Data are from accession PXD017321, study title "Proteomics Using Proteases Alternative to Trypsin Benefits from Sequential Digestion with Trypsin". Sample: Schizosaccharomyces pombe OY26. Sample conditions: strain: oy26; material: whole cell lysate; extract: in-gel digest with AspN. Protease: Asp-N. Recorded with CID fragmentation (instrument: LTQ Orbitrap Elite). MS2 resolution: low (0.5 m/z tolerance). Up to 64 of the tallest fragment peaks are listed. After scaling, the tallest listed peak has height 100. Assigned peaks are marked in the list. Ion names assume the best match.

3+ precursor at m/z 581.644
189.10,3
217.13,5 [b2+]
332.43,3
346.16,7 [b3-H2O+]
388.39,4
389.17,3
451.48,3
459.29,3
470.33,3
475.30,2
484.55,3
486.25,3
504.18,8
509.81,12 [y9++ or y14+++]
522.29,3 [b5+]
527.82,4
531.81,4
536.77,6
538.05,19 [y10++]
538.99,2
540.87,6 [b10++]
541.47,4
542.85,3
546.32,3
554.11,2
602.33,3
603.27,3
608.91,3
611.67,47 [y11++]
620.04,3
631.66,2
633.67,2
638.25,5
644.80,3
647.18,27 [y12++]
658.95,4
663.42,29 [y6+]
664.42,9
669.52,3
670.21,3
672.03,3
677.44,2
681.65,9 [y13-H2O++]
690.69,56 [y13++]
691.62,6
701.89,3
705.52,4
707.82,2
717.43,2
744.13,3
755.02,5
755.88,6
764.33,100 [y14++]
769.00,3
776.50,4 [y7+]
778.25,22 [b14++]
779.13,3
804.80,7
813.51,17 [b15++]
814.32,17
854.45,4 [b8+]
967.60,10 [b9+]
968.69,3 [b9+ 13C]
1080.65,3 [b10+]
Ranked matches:
1) DTFSAFGKILSC[+57.0215]KVAV | almost certain
Elemental formula: C79H127N19O23S
Share of listed intensity explained: 69%
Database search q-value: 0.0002
Source protein: Polyadenylate-binding protein, cytoplasmic and nuclear (pab1, P31209)
Residues: 186-201
Observed mass: 1741.910 Da